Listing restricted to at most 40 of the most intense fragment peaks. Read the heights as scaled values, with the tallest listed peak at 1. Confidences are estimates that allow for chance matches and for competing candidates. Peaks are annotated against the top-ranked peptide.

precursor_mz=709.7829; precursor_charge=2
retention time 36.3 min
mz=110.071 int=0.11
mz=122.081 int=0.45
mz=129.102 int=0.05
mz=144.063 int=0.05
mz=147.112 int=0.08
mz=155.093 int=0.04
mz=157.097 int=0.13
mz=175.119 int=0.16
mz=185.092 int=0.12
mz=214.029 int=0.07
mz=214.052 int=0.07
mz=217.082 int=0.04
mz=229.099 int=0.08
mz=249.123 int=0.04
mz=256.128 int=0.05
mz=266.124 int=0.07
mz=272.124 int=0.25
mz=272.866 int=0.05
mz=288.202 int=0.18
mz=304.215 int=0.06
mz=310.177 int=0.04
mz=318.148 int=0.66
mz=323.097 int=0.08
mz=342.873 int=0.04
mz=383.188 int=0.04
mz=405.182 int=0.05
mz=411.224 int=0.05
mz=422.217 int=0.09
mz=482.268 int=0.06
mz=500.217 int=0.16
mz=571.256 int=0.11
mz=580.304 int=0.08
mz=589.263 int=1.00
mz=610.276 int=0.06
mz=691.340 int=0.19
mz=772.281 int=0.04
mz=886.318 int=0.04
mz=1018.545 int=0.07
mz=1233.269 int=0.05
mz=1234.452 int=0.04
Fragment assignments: 157.097: a2+, 185.092: b2+, 147.112: y1+, 256.128: b3+, 129.102: y1-H2O+, 886.318: y7+, 1234.452: y10+, 772.281: y6+
Assignment: SPANYNTC[Carboxymethyl]TTC[Carboxymethyl]K
How sure: 90%
Molecular formula: C56H87N15O24S2
Theoretical neutral mass: 1417.5490 Da
Precursor mass error: +1.6 ppm
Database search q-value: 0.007
Organism: Callithrix jacchus
Measured neutral mass: 1417.551 Da
Order taken from the database: S1-P2, N4-Y5, T7-C11

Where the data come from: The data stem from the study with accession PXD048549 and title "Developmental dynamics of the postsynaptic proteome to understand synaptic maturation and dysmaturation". The study's record names Callithrix jacchus and Mus musculus. Postsynaptic density purified by differential and sucrose gradient centrifugation; reduction, carboxymethylation, desalting, trypsin digestion; nano-LC C18 250 min gradient on Q Exactive HF-X, positive mode, top-10 data-dependent acquisition, label-free quantification. The sample: health: normal; time: adult; extract: postsynaptic density fraction. Peptides were generated by digestion with trypsin. Instrument used: Q Exactive HF-X. Fragmentation used: HCD.